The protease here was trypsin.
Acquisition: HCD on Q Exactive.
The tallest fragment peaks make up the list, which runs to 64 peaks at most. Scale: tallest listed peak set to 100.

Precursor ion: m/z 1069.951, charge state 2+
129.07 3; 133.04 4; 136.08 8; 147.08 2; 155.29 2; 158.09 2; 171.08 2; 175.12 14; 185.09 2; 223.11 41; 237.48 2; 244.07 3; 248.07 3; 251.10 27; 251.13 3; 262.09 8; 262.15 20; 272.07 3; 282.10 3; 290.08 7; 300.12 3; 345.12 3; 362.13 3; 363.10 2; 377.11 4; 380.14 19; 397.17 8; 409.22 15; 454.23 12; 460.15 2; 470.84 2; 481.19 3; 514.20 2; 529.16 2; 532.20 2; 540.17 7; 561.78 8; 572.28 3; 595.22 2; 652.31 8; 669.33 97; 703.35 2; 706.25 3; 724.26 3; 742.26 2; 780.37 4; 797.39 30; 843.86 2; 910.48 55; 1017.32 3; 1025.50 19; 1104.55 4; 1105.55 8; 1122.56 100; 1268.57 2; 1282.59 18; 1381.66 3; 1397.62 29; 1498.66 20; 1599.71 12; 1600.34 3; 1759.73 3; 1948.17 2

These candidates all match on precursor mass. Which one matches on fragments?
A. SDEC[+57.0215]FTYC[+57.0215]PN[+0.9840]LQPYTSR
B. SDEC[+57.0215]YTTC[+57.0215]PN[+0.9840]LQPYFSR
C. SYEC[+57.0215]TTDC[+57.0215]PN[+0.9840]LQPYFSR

Answer: C

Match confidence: 99%
Peak assignments: 1122.56 -> y9 | 669.33 -> y5 | 910.48 -> y7 | 223.11 -> a2 | 797.39 -> y6 | 1397.62 -> y11 | 251.10 -> b2 | 1498.66 -> y12 | 262.15 -> y2 | 380.14 -> b3 | 1025.50 -> y8 | 1282.59 -> y10 | 409.22 -> y3 | 175.12 -> y1 | 454.23 -> internal PN[+0.9840]LQ | 1599.71 -> y13 | 652.31 -> y5-NH3 | 262.09 -> internal C[+57.0215]T | 136.08 -> immonium Y | 561.78 -> y9 2+ | 290.08 -> internal EC[+57.0215] | 540.17 -> b4 | 133.04 -> immonium C(cam) | 377.11 -> internal TDC[+57.0215] | 1104.55 -> y9-H2O | 780.37 -> y6-NH3 | 244.07 -> internal C[+57.0215]T-H2O | 1759.73 -> y14 | 572.28 -> y4 | 1017.32 -> b8 | 724.26 -> b6-H2O | 272.07 -> internal EC[+57.0215]-H2O | 362.13 -> b3-H2O | 742.26 -> b6 | 158.09 -> y1-NH3